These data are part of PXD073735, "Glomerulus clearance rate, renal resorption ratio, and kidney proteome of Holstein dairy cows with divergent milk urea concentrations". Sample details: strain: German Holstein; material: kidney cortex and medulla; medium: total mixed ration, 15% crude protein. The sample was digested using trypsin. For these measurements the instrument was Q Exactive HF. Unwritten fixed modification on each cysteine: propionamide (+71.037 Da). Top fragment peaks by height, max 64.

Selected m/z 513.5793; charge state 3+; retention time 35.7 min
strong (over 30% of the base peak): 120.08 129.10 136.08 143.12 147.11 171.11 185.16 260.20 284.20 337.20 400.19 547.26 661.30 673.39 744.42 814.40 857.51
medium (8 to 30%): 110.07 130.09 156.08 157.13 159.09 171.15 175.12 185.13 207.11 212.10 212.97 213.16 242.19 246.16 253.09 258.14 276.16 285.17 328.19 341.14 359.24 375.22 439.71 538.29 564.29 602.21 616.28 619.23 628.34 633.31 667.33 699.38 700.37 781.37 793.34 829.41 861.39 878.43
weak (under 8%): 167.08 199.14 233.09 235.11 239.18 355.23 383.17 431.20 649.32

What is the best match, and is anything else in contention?
RQDFNPNEYDLK
Est. probability: 0.99

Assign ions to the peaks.
661.30 is b5, 400.19 is b3, 120.08 is immonium F, 136.08 is immonium Y, 129.10 is y1-H2O, 260.20 is y2, 147.11 is y1, 547.26 is b4, 130.09 is y1-NH3, 878.43 is y7, 439.71 is y7(2+), 212.10 is internal NP, 781.37 is y6, 619.23 is internal PNEYD, 667.33 is y5, 538.29 is y4, 285.17 is b2, 633.31 is a5, 375.22 is y3, 861.39 is y7-NH3, 341.14 is internal PNE, 242.19 is y2-H2O, 649.32 is y5-H2O, 431.20 is y7-NH3(2+), 383.17 is b3-NH3
Looks chimeric with: LVDADGPLAR (2+), giving 175.12 is y1, 213.16 is b2, 246.16 is y2, 328.19 is b3, 359.24 is y3, 628.34 is y6, 699.38 is y7, 814.40 is y8